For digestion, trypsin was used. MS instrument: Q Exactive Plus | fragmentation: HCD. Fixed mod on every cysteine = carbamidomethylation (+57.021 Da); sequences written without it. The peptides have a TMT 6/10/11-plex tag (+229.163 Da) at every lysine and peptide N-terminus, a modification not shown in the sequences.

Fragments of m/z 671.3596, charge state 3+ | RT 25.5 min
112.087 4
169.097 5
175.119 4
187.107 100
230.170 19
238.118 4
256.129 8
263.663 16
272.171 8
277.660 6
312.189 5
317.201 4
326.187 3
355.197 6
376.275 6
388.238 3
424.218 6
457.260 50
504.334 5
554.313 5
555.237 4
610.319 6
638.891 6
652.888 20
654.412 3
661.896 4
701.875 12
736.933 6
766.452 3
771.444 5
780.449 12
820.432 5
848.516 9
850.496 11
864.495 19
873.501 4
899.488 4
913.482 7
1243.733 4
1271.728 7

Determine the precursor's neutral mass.
2011.057 Da [(m/z − 1.00728) × 3].

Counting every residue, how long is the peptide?
It contains 16 residues.

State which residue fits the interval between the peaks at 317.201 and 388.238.
The residue mass of alanine (A) is 71.037, which matches the gap of 71.037.

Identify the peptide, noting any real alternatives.
SAS[+79.9663]PPPAQKPASPAPA
Reliability: 0.99

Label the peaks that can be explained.
* 169.097 = y2-H2O
* 187.107 = y2
* 230.170 = intact tag
* 238.118 = PAS-H2O internal
* 256.129 = PAS internal
* 317.201 = b1
* 355.197 = y4
* 388.238 = b2
* 424.218 = y5-H2O
* 457.260 = b3-H3PO4
* 554.313 = b4-H3PO4
* 555.237 = b3
* 610.319 = y7
* 652.888 = b9-H3PO4^2
* 654.412 = PAQK internal
* 701.875 = b9^2
* 736.933 = b11-H3PO4^2
* 780.449 = b12-H3PO4^2
* 820.432 = b12-H2O^2
* 848.516 = PPPAQK internal
* 864.495 = b14-H3PO4^2
* 913.482 = b14^2

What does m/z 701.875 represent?
The peak at m/z 701.875 is the ion b9^2, which here means the first 9 residues (SASPPPAQK), charge 2+.

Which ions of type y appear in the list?
y2, y4 and y7.

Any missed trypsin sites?
None were missed.

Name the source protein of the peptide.
Ribosome-binding protein 1a (rrbp1a, B8A4D7), residues 215 to 230.